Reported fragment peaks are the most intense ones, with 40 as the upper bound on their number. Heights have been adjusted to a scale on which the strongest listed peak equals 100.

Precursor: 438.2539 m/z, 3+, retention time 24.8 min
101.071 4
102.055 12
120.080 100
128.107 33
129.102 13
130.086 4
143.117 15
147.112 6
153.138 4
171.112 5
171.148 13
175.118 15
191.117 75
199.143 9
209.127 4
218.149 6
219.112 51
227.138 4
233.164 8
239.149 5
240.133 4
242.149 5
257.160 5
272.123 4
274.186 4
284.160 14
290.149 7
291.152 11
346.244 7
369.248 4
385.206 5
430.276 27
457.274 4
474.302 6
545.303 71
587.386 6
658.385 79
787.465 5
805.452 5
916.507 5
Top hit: [Acetyl]-LAGLEEALQKAK
Confidence in the match: moderate, 70%
Labelled peaks:
101.071 4 Imm-Q
102.055 12 Imm-E
120.080 100 ?
128.107 33 a1
129.102 13 y1-H2O
130.086 4 y1-NH3
143.117 15 ?
147.112 6 y1
153.138 4 ?
171.112 5 ?
171.148 13 ?
175.118 15 ?
191.117 75 ?
199.143 9 a2
209.127 4 b2-H2O
218.149 6 y2
219.112 51 ?
227.138 4 b2
233.164 8 ?
239.149 5 ?
240.133 4 ?
242.149 5 ?
257.160 5 ?
272.123 4 ?
274.186 4 ?
284.160 14 b3
290.149 7 ?
291.152 11 ?
346.244 7 y3
369.248 4 ?
385.206 5 ?
430.276 27 ?
457.274 4 y4-NH3
474.302 6 y4
545.303 71 ?
587.386 6 y5
658.385 79 ?
787.465 5 y7
805.452 5 ?
916.507 5 y8

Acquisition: Material from Mus musculus was analysed. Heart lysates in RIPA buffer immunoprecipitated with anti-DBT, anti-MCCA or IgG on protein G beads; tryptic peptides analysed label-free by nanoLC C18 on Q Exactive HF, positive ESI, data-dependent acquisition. Experimental condition: genotype: wild type; treatment: anti-MCCA antibody pull-down. The peptides result from digestion with trypsin. The spectra were recorded with HCD fragmentation.